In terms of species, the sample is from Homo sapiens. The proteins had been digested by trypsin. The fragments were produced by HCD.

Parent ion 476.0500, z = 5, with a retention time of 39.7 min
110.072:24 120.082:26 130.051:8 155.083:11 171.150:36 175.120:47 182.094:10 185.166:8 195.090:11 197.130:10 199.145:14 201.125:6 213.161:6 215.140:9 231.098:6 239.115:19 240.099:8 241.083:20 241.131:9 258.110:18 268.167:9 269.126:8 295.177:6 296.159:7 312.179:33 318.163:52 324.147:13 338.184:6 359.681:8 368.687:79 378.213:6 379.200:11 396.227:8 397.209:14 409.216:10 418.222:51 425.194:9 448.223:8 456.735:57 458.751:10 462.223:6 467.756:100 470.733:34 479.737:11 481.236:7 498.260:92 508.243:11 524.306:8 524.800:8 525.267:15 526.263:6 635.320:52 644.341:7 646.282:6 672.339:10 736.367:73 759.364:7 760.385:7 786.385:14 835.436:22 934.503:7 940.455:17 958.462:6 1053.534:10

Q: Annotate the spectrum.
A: 175.120 y1 +R; 312.179 y2 +H; 498.260 y3 +W; 635.320 y4 +H; 318.163 y4++; 736.367 y5 +T; 368.687 y5++; 835.436 y6 +V; 418.222 y6++; 934.503 y7 +V; 467.756 y7++; 296.159 b3 +[Gln->pyro-Glu]-QAL; 397.209 b4 +T; 481.236 y3-NH3; 359.681 y5-H2O++; 409.216 y6-H2O++; 458.751 y7-H2O++; 644.341 y10-NH3++; 379.200 b4-H2O; 508.243 b5-H2O; 155.083 a2; 268.167 a3; 171.150 int. VV-CO; 185.166 int. IV-CO; 197.130 int. LT-H2O; 199.145 int. VV; 201.125 int. VT; 213.161 int. IV; 215.140 int. LT; 231.098 int. TE; 239.115 int. TH; 240.099 int. QE-H2O; 258.110 int. QE; 324.147 int. HW; 338.184 int. VTH; 425.194 int. THW; 110.072 Imm-H; 120.082 Imm-F

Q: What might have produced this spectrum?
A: [Gln->pyro-Glu]-QALTEFNTAIQEIVVTHWHR, probability 99%

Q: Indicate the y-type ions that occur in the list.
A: y1, y2, y3, y4, y5, y6 and y7.

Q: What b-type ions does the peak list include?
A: b3 and b4.

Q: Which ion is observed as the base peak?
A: Ion y7++ is the peak at m/z 467.756: the last 7 residues (VVTHWHR), charge 2+.